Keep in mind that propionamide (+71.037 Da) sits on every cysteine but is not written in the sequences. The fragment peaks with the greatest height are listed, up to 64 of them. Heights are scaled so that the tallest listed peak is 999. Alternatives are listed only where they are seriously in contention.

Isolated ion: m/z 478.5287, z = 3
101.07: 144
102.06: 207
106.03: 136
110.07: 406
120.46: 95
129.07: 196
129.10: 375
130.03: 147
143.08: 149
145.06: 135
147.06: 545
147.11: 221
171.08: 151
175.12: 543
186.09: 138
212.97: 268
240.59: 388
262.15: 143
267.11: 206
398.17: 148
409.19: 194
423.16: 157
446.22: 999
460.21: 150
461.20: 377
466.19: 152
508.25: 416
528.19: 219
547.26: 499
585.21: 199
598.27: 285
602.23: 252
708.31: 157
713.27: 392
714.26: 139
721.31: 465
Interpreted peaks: y1 +R at 175.12, y3 +PC at 446.22, y4 +T at 547.26, y5 +C at 721.31, b2 +HE at 267.11, b4 +SC at 528.19, b5 +G at 585.21, b6 +Q at 713.27, int GQ at 186.09, imm. Q at 101.07, imm. E at 102.06, imm. H at 110.07
Sequence: HESCGQCTPCR
Assignment confidence: 0.99
Mods: only the fixed ones
Chemical formula: C54H88N20O20S3
Mass error: -0.2 ppm
Cleavages seen: 7 of 10
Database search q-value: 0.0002
Species: Bos taurus
Neutral mass: 1432.564 Da
Order taken from the database: H1-E2, S3-C4, P9-C10

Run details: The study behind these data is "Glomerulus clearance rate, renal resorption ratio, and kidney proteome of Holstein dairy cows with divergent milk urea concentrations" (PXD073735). The sample was prepared from Bos taurus. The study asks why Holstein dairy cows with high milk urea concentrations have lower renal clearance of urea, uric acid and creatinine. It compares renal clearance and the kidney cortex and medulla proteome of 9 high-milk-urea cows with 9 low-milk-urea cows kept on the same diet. Experimental condition: strain: German Holstein; material: kidney cortex and medulla; medium: total mixed ration, 15% crude protein. Enzyme: trypsin. Instrument = Q Exactive HF.